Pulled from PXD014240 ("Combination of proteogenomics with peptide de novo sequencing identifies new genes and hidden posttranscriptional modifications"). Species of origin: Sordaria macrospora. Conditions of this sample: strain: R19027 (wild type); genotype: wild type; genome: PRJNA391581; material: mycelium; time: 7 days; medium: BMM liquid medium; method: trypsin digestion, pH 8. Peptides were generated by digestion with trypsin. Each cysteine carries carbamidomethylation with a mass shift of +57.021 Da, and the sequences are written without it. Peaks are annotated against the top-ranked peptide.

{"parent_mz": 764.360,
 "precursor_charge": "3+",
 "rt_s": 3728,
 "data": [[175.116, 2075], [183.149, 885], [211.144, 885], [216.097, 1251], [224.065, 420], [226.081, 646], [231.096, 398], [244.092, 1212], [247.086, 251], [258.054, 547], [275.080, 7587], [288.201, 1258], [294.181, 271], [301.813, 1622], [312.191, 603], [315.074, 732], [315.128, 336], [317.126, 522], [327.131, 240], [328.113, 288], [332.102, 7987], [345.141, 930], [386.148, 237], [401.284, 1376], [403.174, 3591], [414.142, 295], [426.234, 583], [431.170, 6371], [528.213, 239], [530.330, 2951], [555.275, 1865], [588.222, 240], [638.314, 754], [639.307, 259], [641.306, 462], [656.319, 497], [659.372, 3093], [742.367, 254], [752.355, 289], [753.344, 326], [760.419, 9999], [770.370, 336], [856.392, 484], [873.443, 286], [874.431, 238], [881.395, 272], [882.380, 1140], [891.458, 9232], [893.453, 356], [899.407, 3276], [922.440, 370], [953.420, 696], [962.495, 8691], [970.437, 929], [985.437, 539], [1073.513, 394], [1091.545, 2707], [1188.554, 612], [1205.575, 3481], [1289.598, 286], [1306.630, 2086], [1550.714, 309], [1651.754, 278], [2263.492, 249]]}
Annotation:
y1: 175.116
y2: 288.201
y3: 401.284
y4: 530.330
y5: 659.372
y6: 760.419
y7: 891.458
y8: 962.495
y9: 1091.545
y10: 1205.575
y11: 1306.630
b2: 275.080
b3: 332.102
b4: 431.170
b6: 641.306
b8: 856.392
b9: 985.437
y7-H2O: 873.443
y7-NH3: 874.431
y10-NH3: 1188.554
y11-NH3: 1289.598
y16-NH3²⁺: 922.440
b2-NH3: 258.054
b3-NH3: 315.074
b4-NH3: 414.142
a2: 247.086
a4: 403.174
PL-CO internal: 183.149
PL internal: 211.144
TN internal: 216.097
NE-H2O internal: 226.081
ET internal: 231.096
NE internal: 244.092
PLT-H2O internal: 294.181
PLT internal: 312.191
NEA internal: 315.128
CGV internal: 317.126
TNE-H2O internal: 327.131
TNE internal: 345.141
PLTN internal: 426.234
PLTNE internal: 555.275
PLTNET internal: 656.319
Top hit: NCGVPLTNETNEAMTEEIIR
ID confidence: near certain, 99%
Alternative assignments: none close
Modifications: only the fixed ones
Calculated monoisotopic mass: 2290.0569 Da
Explained intensity: 87%
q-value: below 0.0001
Protein: CENP-V/GFA domain-containing protein (SMACR_01804, A0A8S9A3H4)
Organism: Sordaria macrospora
Neutral mass: 2290.058 Da
Order not fixed by the main ion series: N1-C2, P5-L6, T7-N8